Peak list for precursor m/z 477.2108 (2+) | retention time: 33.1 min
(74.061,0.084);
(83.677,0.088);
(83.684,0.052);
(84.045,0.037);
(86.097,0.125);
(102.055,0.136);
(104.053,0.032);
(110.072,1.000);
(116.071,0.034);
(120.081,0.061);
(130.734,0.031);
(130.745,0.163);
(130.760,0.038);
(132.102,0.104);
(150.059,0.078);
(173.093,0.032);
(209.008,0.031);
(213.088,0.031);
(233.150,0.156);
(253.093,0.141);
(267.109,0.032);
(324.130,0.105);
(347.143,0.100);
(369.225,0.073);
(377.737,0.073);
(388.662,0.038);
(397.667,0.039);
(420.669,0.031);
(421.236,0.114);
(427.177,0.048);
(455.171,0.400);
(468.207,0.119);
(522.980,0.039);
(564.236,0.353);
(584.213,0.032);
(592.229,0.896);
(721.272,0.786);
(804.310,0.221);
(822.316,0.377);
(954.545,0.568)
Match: HDAMHETL (firm)
Mods: none
Calculated monoisotopic mass: 952.4073 Da
Share of listed intensity explained: 75%
Bond coverage: 6 of 7
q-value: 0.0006
Organism: Homo sapiens
Observed mass: 952.407 Da
Order taken from the database: H1-D2
Annotated peaks:
imm. T	74.061
imm. E-H2O	84.045
imm. L/I	86.097
imm. E	102.055
imm. M	104.053
imm. H	110.072
y1	132.102
y2	233.150
b2	253.093
HE internal	267.109
b3	324.130
a4	427.177
b4	455.171
precursor-H2O++	468.207
a5	564.236
b5	592.229
b6	721.272
b7-H2O	804.310
b7	822.316

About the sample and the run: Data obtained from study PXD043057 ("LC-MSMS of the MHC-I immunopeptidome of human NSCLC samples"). The origin of the sample is Homo sapiens. No protease was added before measurement. Mass spectrometer used: orbitrap.